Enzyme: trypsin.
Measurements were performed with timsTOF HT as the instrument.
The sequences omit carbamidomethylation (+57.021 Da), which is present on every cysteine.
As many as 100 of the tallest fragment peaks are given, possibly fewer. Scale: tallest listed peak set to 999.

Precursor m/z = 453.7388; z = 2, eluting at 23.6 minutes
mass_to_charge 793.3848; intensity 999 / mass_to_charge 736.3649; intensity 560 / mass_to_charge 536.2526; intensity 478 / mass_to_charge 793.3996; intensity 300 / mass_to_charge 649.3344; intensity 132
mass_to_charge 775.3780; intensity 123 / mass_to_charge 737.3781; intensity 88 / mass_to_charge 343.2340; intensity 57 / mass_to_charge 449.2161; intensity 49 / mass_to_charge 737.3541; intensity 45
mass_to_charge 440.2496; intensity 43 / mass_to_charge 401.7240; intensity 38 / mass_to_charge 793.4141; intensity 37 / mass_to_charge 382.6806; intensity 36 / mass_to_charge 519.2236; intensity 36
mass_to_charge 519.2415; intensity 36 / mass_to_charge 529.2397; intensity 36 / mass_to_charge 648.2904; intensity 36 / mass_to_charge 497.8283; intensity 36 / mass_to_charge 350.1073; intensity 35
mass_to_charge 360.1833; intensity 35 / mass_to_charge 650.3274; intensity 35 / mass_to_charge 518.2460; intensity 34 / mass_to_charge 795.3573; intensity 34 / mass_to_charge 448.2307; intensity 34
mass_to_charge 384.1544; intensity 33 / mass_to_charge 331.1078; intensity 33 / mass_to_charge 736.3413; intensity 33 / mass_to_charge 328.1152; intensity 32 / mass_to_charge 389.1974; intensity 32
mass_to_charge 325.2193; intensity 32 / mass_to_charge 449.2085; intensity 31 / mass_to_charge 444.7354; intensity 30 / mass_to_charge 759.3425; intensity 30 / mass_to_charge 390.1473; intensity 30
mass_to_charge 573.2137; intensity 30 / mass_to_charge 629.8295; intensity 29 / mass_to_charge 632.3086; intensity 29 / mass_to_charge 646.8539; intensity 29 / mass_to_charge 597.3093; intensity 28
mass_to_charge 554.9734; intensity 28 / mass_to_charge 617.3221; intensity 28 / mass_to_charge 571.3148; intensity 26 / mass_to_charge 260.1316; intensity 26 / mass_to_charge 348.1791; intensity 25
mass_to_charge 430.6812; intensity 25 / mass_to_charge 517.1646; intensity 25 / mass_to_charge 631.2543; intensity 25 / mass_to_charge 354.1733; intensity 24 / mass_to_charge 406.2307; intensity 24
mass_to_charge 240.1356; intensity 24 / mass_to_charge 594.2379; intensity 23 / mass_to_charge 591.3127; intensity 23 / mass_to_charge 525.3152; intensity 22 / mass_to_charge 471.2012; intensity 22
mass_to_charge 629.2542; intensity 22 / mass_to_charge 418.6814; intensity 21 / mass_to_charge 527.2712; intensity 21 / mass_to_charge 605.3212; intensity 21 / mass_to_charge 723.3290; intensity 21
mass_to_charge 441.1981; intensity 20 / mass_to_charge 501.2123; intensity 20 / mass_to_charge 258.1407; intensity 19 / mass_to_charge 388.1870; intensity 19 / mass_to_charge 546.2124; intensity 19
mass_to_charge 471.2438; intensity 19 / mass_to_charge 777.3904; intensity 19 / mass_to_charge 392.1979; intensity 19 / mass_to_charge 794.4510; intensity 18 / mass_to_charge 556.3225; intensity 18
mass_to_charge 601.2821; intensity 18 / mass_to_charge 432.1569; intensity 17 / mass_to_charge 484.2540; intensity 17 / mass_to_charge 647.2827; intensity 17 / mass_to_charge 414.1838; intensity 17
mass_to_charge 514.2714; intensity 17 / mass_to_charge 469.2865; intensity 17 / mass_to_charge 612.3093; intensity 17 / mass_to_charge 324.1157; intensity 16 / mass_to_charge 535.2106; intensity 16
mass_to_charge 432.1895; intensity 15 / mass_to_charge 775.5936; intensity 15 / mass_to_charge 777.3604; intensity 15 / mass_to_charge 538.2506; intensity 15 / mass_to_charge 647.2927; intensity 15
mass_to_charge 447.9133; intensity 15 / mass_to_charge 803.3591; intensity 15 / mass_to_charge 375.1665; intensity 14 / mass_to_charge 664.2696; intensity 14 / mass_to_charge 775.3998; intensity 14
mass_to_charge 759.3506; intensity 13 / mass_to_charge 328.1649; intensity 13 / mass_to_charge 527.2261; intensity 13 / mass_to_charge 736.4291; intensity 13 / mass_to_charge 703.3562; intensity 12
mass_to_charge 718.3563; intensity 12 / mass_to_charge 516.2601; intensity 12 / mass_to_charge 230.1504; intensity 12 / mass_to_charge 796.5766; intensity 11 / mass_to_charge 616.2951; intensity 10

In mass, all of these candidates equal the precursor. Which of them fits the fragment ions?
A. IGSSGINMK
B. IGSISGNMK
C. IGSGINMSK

B - IGSISGNMK. Count the b and y ions that match: 5 for A, 7 for B and 4 for C.

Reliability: firm, 99%
Peak annotations: 230.1504 a3, 240.1356 b3-H2O, 258.1407 b3, 375.1665 y3-NH3, 388.1870 y8-H2O^2, 392.1979 y3, 432.1895 y4-NH3, 440.2496 b5-H2O, 444.7354 p-H2O^2, 449.2161 y4, 518.2460 y5-H2O, 519.2236 y5-NH3, 536.2526 y5, 632.3086 y6-NH3, 649.3344 y6, 718.3563 y7-H2O, 736.3649 y7, 775.3780 y8-H2O, 793.3848 y8